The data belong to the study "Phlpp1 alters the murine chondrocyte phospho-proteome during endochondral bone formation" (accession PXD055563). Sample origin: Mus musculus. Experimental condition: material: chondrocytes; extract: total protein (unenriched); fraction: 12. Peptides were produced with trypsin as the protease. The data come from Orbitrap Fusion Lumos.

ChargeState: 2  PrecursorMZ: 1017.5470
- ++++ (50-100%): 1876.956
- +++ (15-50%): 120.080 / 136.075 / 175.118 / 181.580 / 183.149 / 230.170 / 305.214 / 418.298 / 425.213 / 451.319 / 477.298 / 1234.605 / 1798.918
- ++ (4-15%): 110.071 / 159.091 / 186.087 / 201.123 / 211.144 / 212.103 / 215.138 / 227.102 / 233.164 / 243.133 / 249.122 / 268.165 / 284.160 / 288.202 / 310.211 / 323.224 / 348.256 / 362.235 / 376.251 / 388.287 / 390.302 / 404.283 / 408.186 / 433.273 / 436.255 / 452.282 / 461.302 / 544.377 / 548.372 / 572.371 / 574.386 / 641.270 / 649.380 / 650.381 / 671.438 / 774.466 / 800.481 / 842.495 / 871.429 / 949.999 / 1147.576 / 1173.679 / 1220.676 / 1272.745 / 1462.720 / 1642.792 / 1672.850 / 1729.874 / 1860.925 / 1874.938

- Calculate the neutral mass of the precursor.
  2033.079 Da. Working: subtract the proton mass 1.00728 from the m/z, then multiply by 2.

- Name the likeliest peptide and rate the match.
  (tmtpro)-GPIVESYIGFIESYR, near certain

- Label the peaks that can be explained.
  305.214 = cleaved tag, 120.080 = immonium F, 136.075 = immonium Y, 175.118 = y1, 1234.605 = y10, 425.213 = y3, 362.235 = b1, 310.211 = internal PIV, 1672.850 = y14, 572.371 = b3, 544.377 = a3, 800.481 = b5, 1462.720 = y12, 1147.576 = y9, 871.429 = y7, 408.186 = y3-NH3, 1220.676 = b9, 671.438 = b4